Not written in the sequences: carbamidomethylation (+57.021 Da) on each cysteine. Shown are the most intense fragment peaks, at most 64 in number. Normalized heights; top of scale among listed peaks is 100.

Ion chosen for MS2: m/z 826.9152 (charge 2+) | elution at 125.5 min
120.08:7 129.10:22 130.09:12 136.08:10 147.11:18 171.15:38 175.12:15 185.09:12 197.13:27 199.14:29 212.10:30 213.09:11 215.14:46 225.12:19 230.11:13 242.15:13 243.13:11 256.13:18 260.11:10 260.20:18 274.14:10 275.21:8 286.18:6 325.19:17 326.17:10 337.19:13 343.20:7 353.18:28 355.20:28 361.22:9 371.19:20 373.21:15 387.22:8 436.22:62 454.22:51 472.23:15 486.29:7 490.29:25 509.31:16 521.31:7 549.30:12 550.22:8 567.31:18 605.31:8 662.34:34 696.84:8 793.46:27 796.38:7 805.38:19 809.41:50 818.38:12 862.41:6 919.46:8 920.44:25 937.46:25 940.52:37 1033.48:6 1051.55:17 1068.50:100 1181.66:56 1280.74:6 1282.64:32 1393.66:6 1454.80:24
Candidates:
* EIQTIMQFGDTEIK 99%
PTMs: none
Formula: C72H117N17O25S
Calculated monoisotopic mass: 1651.8127 Da
Error: +1.9 ppm
Intensity explained: 53%
Organism: Mus musculus
Order not shown by the fragments: E1-I2, T11-E12
Labelled peaks: 147.11: y1 | 260.20: y2 | 490.29: y4 | 605.31: y5 | 662.34: y6 | 809.41: y7 | 937.46: y8 | 1068.50: y9 | 1282.64: y11 | 243.13: b2 | 371.19: b3 | 472.23: b4 | 129.10: y1-H2O | 130.09: y1-NH3 | 919.46: y8-H2O | 920.44: y8-NH3 | 1393.66: y12-NH3 | 696.84: y12-H2O^2+ | 225.12: b2-H2O | 353.18: b3-H2O | 454.22: b4-H2O | 567.31: b5-H2O | 215.14: a2 | 343.20: a3 | 212.10: int. QT-H2O | 230.11: int. QT | 242.15: int. IQ | 260.11: int. MQ | 120.08: immonium F

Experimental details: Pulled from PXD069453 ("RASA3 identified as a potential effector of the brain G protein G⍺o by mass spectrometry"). The sample under study is from Mus musculus. Digestion enzyme: trypsin. Fragmentation: HCD; instrument: Q Exactive Plus.